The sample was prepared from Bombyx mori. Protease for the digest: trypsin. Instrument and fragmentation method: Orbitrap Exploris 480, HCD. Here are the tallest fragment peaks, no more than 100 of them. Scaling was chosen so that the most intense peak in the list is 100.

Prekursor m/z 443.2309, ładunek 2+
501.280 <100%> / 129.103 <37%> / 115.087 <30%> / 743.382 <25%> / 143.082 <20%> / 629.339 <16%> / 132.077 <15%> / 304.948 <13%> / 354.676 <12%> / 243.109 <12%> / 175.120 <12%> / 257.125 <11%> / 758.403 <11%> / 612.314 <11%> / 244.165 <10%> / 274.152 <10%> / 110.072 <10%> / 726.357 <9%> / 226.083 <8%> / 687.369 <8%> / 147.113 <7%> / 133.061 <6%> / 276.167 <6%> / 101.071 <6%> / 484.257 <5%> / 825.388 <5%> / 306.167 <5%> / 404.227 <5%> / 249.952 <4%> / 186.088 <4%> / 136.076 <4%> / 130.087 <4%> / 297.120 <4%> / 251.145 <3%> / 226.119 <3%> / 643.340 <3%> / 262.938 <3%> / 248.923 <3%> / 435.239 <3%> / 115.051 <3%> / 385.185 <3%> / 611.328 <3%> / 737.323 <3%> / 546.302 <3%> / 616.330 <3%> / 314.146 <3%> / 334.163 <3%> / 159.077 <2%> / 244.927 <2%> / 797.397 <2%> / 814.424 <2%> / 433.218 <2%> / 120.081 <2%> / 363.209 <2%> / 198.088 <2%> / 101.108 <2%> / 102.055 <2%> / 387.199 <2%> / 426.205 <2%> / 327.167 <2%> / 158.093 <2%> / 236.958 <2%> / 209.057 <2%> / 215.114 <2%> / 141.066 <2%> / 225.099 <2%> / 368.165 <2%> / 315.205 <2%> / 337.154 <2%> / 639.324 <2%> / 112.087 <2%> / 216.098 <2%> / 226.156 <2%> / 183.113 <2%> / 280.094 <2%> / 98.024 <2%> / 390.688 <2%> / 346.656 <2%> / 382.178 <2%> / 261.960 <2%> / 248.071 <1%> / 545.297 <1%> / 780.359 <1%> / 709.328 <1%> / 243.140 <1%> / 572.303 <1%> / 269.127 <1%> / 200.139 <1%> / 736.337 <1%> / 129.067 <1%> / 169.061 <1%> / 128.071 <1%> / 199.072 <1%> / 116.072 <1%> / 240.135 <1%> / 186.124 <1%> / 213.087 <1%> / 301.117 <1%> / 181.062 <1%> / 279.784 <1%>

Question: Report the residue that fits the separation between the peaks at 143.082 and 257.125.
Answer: The gap equals 114.043 and corresponds to asparagine (N), which has a residue mass of 114.043.

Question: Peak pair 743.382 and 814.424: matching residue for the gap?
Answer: The difference is 71.042, which corresponds to alanine (A), residue mass 71.037.

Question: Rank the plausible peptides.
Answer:
* AANQPQTR, secure

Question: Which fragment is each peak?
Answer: 101.071: immonium Q, 112.087: immonium R-NH3, 115.087: a2, 143.082: b2, 158.093: y1-NH3, 175.120: y1, 186.088: internal AN, 215.114: internal NQ-CO, 226.119: internal QP, 243.109: internal NQ, 251.145: y4²⁺, 257.125: b3, 276.167: y2, 306.167: y5-H2O²⁺, 314.146: internal ANQ, 327.167: internal PQT, 385.185: b4, 387.199: y3-NH3, 404.227: y3, 484.257: y4-NH3, 501.280: y4, 611.328: y5-H2O, 612.314: y5-NH3, 629.339: y5, 726.357: y6-NH3, 743.382: y6, 797.397: y7-NH3, 814.424: y7